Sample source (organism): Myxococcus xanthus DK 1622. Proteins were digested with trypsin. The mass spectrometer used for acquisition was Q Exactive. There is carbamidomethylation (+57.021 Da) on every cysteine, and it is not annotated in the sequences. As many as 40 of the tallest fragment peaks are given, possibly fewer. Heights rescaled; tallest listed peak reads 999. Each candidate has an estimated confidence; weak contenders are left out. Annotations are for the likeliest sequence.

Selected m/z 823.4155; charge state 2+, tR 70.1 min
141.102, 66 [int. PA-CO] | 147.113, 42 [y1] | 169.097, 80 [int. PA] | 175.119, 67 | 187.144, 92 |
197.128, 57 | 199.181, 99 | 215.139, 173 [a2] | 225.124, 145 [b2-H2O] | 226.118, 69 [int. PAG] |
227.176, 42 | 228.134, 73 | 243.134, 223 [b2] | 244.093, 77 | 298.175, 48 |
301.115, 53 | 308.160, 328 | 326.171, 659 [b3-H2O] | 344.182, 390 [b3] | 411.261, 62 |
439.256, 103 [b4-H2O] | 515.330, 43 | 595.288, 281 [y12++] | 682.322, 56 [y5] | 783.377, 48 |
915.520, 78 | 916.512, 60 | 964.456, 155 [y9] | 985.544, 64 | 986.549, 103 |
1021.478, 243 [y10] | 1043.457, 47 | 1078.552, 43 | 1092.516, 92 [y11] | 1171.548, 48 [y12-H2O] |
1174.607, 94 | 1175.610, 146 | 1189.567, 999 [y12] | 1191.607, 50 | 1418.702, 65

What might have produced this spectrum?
{"ELTIPAGPGGAFQMEK": "99%"}

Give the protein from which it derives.
Kynurenine 3-monooxygenase (kmo, Q1DDU6), residues 196 to 211.

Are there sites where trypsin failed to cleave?
Zero.

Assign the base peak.
That's y12 at m/z 1189.567, in other words the last 12 residues (PAGPGGAFQMEK), charge 1+.